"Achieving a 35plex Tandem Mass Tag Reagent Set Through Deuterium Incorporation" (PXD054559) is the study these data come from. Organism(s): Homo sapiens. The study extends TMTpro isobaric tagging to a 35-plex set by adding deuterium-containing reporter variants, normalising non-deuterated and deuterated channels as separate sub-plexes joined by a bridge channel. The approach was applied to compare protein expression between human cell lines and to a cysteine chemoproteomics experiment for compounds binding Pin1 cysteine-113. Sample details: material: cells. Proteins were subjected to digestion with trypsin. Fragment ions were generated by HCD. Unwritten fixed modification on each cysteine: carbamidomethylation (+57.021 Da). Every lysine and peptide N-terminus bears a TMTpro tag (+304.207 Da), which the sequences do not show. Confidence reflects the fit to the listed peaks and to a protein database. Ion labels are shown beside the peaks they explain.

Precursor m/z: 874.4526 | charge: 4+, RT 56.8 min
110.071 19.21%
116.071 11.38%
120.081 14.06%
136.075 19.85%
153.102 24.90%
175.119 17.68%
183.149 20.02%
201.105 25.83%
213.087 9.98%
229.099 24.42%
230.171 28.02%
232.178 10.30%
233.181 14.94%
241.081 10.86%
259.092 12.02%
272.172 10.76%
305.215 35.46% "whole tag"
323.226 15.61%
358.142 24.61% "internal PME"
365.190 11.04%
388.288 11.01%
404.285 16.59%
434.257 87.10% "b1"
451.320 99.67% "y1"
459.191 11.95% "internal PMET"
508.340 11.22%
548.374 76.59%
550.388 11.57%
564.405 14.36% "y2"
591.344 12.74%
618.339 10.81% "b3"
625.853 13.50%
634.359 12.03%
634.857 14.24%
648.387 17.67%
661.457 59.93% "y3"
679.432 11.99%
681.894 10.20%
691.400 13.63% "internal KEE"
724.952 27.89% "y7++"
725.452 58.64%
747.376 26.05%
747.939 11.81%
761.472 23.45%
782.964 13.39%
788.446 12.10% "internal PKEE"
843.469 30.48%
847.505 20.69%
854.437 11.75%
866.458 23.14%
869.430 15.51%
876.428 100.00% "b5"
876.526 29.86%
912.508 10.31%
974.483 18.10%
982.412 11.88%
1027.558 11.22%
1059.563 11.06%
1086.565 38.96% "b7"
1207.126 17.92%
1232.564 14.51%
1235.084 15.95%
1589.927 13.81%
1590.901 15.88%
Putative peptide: EPSEEPLPMETEEEDPKEEPIK, probability 0.90
Modified residues: only the fixed ones
Chemical formula: C134[13C]21H247N27[15N]6O54S
Matched intensity: 37%
Cleavages seen: 8 of 21
Measured neutral mass: 3493.781 Da